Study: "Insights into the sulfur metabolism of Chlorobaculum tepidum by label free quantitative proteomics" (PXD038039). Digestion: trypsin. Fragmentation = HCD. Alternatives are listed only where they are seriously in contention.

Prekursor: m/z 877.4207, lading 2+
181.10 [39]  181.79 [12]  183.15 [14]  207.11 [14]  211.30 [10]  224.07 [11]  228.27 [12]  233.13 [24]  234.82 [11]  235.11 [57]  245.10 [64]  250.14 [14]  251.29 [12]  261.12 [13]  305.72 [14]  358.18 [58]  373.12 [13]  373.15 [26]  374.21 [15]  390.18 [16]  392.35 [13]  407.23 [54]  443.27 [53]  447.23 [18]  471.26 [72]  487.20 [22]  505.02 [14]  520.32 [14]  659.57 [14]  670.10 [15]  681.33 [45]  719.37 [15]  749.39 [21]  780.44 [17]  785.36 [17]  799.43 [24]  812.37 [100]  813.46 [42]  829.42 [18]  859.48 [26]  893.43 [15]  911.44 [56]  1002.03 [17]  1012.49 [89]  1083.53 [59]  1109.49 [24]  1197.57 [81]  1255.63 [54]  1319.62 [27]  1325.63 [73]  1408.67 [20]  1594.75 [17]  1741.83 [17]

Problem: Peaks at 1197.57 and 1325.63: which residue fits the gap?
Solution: With a residue mass of 128.06, glutamine (Q) matches the gap of 128.06.

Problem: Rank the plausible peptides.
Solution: LAPM(+15.99)QNATVMAYNASR 0.99

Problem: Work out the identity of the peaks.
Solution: 812.37 y7 | 1012.49 y9 | 1197.57 y11 | 1325.63 y12 | 1083.53 y10 | 911.44 y8 | 681.33 y6 | 373.15 int(PM(+15.99)Q) | 487.20 int(PM(+15.99)QN) | 1408.67 y13-CH4SO | 447.23 y4 | 785.36 y14^2+ | 893.43 y8-H2O

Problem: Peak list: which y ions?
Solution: y4, y6, y7, y8, y9, y10, y11, y12 and y14.

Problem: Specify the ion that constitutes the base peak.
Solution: m/z 812.37: y7, the last 7 residues (MAYNASR), charge 1+.

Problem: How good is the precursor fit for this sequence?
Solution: Referenced to the computed m/z of 877.4216, the error is -1.1 ppm.